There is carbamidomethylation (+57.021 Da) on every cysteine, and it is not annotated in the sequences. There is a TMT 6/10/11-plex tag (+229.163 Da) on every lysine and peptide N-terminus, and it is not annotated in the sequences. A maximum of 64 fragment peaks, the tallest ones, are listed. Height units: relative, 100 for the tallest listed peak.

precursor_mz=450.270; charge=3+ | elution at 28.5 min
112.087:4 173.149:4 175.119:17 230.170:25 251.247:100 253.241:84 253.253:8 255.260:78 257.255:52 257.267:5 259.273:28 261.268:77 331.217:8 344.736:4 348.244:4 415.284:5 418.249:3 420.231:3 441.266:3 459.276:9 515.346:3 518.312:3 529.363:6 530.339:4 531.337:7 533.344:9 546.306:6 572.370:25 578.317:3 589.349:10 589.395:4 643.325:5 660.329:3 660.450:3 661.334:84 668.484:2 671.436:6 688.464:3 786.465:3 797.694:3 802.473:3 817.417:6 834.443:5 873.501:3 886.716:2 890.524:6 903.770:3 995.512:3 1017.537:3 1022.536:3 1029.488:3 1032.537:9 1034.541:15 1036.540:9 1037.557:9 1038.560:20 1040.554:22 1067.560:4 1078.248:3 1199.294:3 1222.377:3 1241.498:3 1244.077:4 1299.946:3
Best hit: TQSDVGKR
Reliability: almost certain, 99%
Alternative assignments: nothing close
Modified residues: only the fixed ones
Calculated mass: 1347.7876 Da
Bonds covered: 7 of 7
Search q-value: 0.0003
From protein: Tektin (MGAL_10B026084, A0A8B6GHQ1)
Species: Mytilus galloprovincialis
Precursor neutral mass: 1347.788 Da
Order not fixed by the main ion series: none
What each peak is: 112.087 R-NH3 immonium; 175.119 y1; 230.170 whole tag; 331.217 b1; 344.736 y4 2+; 441.266 b2-H2O; 459.276 b2; 515.346 y2-NH3; 518.312 a3; 546.306 b3; 572.370 y3-NH3; 589.395 y3; 643.325 b4-H2O; 661.334 b4; 671.436 y4-NH3; 688.464 y4; 786.465 y5-NH3; 817.417 b6; 873.501 y6-NH3; 890.524 y6

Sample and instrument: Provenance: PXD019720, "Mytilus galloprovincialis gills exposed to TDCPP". Sample: Mytilus galloprovincialis. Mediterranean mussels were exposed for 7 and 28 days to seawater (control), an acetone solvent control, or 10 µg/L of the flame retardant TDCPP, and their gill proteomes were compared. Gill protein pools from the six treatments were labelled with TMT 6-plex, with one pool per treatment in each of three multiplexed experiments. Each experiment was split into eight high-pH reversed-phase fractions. Sample conditions: run type: fraction series; material: gills; mixed conditions: control, solvent control (acetone) and TDCPP 10 µg/L at 7 and 28 days; extract: high pH reversed-phase peptide fraction; fraction: fraction 5. The digesting enzyme was trypsin. Analysis was carried out on LTQ Orbitrap Elite.